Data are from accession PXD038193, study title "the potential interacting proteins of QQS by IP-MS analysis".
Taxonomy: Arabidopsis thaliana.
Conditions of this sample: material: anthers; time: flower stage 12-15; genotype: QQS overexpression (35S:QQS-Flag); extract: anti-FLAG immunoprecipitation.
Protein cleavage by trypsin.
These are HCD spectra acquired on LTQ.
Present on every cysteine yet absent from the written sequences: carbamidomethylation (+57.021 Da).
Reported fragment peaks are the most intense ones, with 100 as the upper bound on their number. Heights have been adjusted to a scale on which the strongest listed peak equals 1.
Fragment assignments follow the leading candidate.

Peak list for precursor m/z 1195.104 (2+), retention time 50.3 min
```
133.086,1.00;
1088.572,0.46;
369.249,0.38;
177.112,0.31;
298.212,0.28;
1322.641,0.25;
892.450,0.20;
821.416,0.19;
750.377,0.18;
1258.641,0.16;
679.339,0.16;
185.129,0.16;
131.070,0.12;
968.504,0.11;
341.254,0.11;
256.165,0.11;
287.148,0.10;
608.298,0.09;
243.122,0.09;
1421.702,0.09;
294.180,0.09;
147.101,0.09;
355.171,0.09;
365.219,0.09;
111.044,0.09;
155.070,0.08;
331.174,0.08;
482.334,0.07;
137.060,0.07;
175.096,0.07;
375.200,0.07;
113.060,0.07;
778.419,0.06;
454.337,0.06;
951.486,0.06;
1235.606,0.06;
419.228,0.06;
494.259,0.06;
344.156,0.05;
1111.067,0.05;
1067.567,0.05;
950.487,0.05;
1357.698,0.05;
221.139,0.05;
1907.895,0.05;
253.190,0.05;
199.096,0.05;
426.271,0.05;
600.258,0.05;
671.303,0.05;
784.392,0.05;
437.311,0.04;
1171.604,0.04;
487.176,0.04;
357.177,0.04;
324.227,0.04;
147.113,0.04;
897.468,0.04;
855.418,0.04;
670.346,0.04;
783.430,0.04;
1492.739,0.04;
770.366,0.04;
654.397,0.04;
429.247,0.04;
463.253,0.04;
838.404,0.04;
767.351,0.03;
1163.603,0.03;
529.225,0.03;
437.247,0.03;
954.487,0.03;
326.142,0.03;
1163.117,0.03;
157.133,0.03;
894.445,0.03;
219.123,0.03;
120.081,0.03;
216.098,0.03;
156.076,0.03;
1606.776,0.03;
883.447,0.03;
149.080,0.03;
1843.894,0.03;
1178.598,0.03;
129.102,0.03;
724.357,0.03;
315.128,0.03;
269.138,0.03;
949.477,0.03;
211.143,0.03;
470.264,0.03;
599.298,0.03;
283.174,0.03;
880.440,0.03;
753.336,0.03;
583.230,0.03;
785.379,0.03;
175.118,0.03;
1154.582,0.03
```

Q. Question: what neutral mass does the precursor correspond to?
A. Applying (m/z − 1.00728) × 2 yields 2388.193 Da.

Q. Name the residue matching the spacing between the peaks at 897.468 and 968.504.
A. A residue mass of 71.037, that of alanine (A), matches the observed gap of 71.036.

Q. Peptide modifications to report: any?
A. Yes. Present: oxidation on M13.

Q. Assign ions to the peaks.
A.
147.113  y1
294.180  y2
365.219  y3
494.259  y4
608.298  y5
679.339  y6
750.377  y7
821.416  y8
892.450  y9
1088.572  y11
1235.606  y12
1322.641  y13
1421.702  y14
1492.739  y15
1606.776  y16
1907.895  y19
185.129  b2
298.212  b3
369.249  b4
482.334  b5
783.430  b8
897.468  b9
968.504  b10
1067.567  b11
129.102  y1-H2O
1171.604  y12-CH4SO
1258.641  y13-CH4SO
880.440  b9-NH3
950.487  b10-H2O
951.486  b10-NH3
157.133  a2
341.254  a4
454.337  a5
256.165  int. ALA
315.128  int. ENA
357.177  int. ALGD
120.081  imm F

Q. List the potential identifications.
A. LALALGDENAVSM[Oxidation]PVAAAANEAFK
Certainty: high, 99%

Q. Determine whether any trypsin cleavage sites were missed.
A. Missed cleavages: none.

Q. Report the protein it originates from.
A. Glyoxylate/succinic semialdehyde reductase 1 (GLYR1, Q9LSV0), residues 242 to 265; it is shared, with other genes numbering 1.

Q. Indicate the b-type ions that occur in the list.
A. b2, b3, b4, b5, b8, b9, b10 and b11.